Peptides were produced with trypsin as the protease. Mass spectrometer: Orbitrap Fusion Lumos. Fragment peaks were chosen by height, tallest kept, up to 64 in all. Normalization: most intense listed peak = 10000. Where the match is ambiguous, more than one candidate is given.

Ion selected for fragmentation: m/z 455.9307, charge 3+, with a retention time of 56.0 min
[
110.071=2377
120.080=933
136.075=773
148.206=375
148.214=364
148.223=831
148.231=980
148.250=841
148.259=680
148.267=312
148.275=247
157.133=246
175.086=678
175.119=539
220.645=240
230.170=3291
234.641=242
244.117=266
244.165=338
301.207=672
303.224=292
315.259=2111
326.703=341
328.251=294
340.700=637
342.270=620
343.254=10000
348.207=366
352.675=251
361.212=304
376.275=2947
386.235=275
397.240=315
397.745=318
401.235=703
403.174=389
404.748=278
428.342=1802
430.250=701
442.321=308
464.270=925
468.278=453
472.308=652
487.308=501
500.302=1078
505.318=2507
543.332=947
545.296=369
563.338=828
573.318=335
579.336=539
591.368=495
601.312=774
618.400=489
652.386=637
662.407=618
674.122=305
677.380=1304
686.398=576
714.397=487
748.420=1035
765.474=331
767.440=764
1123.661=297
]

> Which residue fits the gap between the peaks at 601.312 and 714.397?
The peaks are 113.085 apart, matching leucine or isoleucine (L/I) with residue mass 113.084.

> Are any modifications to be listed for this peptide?
Yes. To be listed: a TMT 6/10/11-plex tag on K9.

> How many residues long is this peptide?
9 residues.

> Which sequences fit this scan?
MRDVVLFEK[+229.1629] (secure, 99%)

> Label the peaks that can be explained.
y1 at 376.28, y2 at 505.32, y3 at 652.39, y4 at 765.47, b3 at 403.17, b5 at 601.31, b6 at 714.40, y2-H2O at 487.31, a5 at 573.32, a6 at 686.40, imm F at 120.08, intact tag at 230.17